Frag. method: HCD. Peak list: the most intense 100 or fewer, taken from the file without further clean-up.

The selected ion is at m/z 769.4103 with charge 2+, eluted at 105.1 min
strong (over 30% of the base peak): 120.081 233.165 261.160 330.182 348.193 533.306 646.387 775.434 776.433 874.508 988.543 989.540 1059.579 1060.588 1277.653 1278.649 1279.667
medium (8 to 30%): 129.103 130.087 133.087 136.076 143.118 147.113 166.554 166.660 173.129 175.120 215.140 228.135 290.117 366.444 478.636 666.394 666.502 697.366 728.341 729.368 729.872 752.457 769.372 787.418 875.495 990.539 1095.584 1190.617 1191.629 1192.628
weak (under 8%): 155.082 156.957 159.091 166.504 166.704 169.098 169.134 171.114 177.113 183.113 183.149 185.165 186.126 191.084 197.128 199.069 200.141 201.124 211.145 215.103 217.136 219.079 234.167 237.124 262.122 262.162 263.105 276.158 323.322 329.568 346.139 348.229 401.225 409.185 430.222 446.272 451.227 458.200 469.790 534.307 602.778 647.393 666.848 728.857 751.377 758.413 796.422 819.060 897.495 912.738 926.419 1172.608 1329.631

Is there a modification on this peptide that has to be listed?
The answer is no.

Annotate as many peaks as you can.
imm. F at 120.081, int. LS-CO at 173.129, y1 at 175.120, int. LS-H2O at 183.113, int. SM-CO at 191.084, int. LS at 201.124, int. SM at 219.079, a2 at 233.165, a2 M+1 at 234.167, b2 at 261.160, b2 M+1 at 262.162, int. SMA at 290.117, b3-H2O at 330.182, b3 at 348.193, y4 at 446.272, y5 at 533.306, y5 M+1 at 534.307, y6 at 646.387, y6 M+1 at 647.393, y7-NH3 at 758.413, y7 at 775.434, y7 M+1 at 776.433, y8 at 874.508, y9 at 988.543, y9 M+1 at 989.540, y9 M+2 at 990.539, y10 at 1059.579, y10 M+1 at 1060.588, y11-H2O at 1172.608, y11 at 1190.617, y11 M+1 at 1191.629, y11 M+2 at 1192.628, y12 at 1277.653, y12 M+1 at 1278.649

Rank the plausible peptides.
FLSMANVELSSLAR (prob. 0.99)

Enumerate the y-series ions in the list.
y1, y4, y5, y6, y7, y8, y9, y10, y11 and y12.